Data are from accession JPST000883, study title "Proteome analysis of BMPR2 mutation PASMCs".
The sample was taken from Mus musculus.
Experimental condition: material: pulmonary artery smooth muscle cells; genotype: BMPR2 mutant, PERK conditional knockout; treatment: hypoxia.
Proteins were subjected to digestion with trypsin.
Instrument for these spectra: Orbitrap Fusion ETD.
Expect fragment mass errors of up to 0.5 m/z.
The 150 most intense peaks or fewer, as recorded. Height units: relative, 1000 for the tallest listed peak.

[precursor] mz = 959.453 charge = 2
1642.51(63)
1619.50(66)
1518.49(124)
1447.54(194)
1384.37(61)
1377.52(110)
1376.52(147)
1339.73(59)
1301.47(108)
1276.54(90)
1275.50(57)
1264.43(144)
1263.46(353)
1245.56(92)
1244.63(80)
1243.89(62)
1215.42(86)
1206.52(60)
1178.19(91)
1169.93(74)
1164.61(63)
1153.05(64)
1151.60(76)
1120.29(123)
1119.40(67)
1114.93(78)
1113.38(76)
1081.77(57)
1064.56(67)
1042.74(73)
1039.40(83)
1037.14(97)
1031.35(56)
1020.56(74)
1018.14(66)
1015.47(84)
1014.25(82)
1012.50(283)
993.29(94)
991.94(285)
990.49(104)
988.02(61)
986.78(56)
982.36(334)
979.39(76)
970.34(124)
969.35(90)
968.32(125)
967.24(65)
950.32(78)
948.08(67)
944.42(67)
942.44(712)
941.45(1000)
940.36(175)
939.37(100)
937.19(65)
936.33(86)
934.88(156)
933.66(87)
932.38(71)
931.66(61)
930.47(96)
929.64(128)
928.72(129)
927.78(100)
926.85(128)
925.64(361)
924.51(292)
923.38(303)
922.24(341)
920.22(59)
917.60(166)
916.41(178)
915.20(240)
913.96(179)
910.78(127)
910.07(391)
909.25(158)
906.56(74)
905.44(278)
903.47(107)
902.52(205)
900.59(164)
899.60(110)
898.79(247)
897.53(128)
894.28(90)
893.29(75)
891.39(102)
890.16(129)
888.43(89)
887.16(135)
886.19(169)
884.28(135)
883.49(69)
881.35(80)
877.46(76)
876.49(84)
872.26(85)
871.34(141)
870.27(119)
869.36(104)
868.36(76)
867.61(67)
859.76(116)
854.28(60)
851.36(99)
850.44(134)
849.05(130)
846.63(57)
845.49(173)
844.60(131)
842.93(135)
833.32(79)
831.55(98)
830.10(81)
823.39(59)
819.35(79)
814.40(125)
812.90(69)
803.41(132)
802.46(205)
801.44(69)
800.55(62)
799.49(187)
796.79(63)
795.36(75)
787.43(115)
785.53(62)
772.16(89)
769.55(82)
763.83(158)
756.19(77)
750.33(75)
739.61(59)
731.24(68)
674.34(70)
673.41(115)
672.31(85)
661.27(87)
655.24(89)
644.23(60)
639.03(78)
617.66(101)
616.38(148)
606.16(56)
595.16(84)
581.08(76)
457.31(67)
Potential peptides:
  AKEAAALGSHGSC(cam)SSEVEK (prob. 0.99)
Calculated monoisotopic mass: 1916.8898 Da; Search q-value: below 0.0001; Organism: Mus musculus; Residues whose order the peaks leave open: A1-E3, S12-K19
Ions assigned:
* 925.64 = y8
* 1263.46 = y12
* 982.36 = y9
* 1447.54 = y14
* 799.49 = b9
* 1376.52 = y13
* 1264.43 = y12 M+1
* 1518.49 = y15
* 1377.52 = y13 M+1
* 993.29 = b11
* 655.24 = b7
* 661.27 = y6-NH3
* 936.33 = b10
* 795.36 = y16 2+
* 1119.40 = y10
* 937.19 = b10 M+1
* 800.55 = b9 M+1
* 1206.52 = y11